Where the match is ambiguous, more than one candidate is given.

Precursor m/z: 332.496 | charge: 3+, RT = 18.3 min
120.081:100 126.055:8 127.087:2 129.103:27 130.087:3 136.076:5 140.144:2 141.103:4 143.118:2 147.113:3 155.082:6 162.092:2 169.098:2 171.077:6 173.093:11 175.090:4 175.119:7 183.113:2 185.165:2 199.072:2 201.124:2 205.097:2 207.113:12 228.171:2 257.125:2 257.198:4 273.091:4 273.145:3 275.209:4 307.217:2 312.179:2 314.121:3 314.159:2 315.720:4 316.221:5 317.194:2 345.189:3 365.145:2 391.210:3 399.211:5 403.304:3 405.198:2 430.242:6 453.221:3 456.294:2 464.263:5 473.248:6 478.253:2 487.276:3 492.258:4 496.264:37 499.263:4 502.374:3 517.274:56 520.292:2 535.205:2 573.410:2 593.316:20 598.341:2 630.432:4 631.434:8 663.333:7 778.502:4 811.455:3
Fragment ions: 173.093 -> a(2) | 175.119 -> y(1) | 312.179 -> y(2) | 314.121 -> b(3)-H2O | 399.211 -> y(3) | 478.253 -> y(4)-H2O | 496.264 -> y(4) | 593.316 -> y(5)
Sequence: EAMAPPSHR
Match confidence: 99%
Other possibilities: none found
Formula: C41H66N14O13S; Calculated mass: 994.4654 Da; Explained intensity: 19%; Backbone bonds with an ion: 5 of 8; Species: Homo sapiens; Measured neutral mass: 994.466 Da

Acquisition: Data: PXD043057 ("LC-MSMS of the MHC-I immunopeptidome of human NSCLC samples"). Organism(s): Homo sapiens. Sample details: material: lung tumor tissue; clinical group: non-small cell lung carcinoma; extract: MHC class I immunoprecipitation (W6/32), eluted peptides. The peptides went into the measurement without being digested by a protease. Acquired on orbitrap.